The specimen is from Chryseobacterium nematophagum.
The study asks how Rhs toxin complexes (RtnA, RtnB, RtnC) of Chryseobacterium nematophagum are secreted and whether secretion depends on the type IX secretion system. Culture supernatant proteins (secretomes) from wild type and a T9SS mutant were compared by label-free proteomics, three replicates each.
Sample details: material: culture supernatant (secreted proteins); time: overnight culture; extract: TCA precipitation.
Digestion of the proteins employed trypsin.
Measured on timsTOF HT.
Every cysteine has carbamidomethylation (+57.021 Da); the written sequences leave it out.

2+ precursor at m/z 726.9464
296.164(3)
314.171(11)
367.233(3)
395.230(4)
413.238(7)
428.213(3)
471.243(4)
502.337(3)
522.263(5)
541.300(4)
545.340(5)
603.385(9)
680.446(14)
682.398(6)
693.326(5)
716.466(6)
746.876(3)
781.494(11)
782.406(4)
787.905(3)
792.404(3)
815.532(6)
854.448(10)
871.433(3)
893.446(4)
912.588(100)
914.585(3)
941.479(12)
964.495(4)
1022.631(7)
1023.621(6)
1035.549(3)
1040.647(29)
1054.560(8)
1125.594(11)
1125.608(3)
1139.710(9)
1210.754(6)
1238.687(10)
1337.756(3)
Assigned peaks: b3-H2O 296.164; b3 314.171; b4-H2O 395.230; b4 413.238; y4 502.337; b5 541.300; y5 603.385; y6 716.466; y7 815.532; y8 912.588; y9-H2O 1022.631; y9-NH3 1023.621; y9 1040.647; y10 1139.710; y11 1210.754
Proposed peptide: EIAVQPVITTILR
Certainty: secure, 99%
Modified residues: none; Chemical formula: C66H117N17O19; Mass error: +4.9 ppm; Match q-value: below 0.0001; Precursor neutral mass: 1451.878 Da; Order not shown by the fragments: E1-I2, T10-R13